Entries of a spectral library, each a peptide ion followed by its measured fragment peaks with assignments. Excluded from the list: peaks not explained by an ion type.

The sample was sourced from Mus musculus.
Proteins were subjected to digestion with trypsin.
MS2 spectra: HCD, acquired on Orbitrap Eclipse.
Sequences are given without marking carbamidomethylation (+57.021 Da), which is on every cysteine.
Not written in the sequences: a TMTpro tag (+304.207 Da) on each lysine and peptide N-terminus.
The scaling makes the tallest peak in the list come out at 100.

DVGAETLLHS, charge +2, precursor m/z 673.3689
[877.459,100] b6
[110.072,85] imm(H)
[243.109,72] y2
[990.543,68] b7
[859.449,64] b6-H2O
[776.411,61] b5
[225.098,43] y2-H2O
[647.369,40] b4
[420.242,35] b1
[1103.627,35] b8
[576.332,27] b3
[972.531,26] b7-H2O
[962.547,21] a7
[519.310,20] b2
[251.150,19] int. LH
[356.193,10] y3
[338.183,10] y3-H2O
[619.374,7] a4
[664.363,7] precursor-H2O^2
[748.419,7] a5
[849.462,6] a6
[223.156,5] int. LH-CO
[570.323,5] y5
Match probability: 99%

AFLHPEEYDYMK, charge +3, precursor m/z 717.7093
[636.404,100] b3
[451.320,77] y1
[523.320,71] b2
[110.071,46] imm(H)
[773.463,40] b4
[376.252,32] b1
[745.423,32] y3
[582.361,31] y2
[227.103,29] int. PE
[356.145,28] int. PEE
[745.469,27] a4
[199.108,26] int. PE-CO
[860.450,21] y4
[305.215,20] intact tag
[608.409,17] a3
[387.235,16] b4^2
[1023.514,15] y5
[634.235,15] int. PEEYD
[1379.655,14] y8 M+1
[1378.652,14] y8
[500.283,13] b6^2
[564.804,11] b7^2
[495.325,9] a2
[1152.557,9] y6
[703.849,9] b9^2
[348.257,9] a1
[136.076,8] imm(Y)
[1281.598,8] y7
[120.081,7] imm(F)
Match probability: 99%

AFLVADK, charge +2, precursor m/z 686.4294
[451.320,100] y1
[636.404,88] b3
[376.252,82] b1
[735.473,80] b4
[523.320,69] b2
[637.385,63] y3
[921.537,49] b6
[736.453,41] y4
[120.081,37] imm(F)
[305.215,36] intact tag
[566.347,34] y2
[996.606,32] y6
[806.511,23] b5
[849.537,22] y5
[348.257,20] a1
[608.410,15] a3
[495.326,11] a2
[707.478,11] a4
[233.165,6] int. FL-CO
[261.160,5] int. FL
Match probability: 99%